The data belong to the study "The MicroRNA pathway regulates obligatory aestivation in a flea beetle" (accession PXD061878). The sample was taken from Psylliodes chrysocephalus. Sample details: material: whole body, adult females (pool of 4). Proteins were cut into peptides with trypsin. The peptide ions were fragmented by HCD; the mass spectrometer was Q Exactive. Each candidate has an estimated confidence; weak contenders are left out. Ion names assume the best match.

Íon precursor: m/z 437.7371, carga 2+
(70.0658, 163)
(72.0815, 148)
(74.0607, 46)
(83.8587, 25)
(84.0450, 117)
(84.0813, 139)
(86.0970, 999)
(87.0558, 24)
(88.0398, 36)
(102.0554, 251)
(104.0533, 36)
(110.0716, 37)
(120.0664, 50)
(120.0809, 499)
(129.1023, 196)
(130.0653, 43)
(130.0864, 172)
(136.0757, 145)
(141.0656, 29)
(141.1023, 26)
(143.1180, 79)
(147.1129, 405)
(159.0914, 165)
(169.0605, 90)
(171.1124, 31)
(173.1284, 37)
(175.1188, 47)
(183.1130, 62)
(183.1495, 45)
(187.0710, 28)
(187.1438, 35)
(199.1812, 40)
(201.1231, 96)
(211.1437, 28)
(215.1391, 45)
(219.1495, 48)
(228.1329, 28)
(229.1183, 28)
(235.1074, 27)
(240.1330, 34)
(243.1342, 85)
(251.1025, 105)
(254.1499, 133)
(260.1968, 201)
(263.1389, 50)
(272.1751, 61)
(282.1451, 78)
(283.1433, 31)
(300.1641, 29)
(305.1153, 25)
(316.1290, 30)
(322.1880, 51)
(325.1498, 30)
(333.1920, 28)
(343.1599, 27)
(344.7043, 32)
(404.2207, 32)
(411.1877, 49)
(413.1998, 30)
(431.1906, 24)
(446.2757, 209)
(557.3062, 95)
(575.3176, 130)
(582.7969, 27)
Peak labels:
* 147.11 = y(1)
* 260.20 = y(2)
* 446.28 = y(3)
* 575.32 = y(4)
* 344.70 = y(5)^2
* 187.07 = b(2)
* 129.10 = y(1)-H2O
* 130.09 = y(1)-NH3
* 557.31 = y(4)-H2O
* 169.06 = b(2)-H2O
* 282.15 = b(3)-H2O
* 411.19 = b(4)-H2O
* 102.06 = a(1)
* 143.12 = int(GL-CO)
* 171.11 = int(GL)
* 215.14 = int(LE-CO)
* 243.13 = int(LE)
* 316.13 = int(EW)
* 84.05 = Imm-E-H2O
* 84.08 = Imm-K-NH3
* 86.10 = Imm-L/I
* 159.09 = Imm-W
Likeliest peptide: EGLEWLK (confidence 0.99)
Modified residues: none; Share of listed intensity explained: 59%; Cleavages seen: 5 of 6; Neutral mass: 873.460 Da; Order not fixed by the main ion series: E1-G2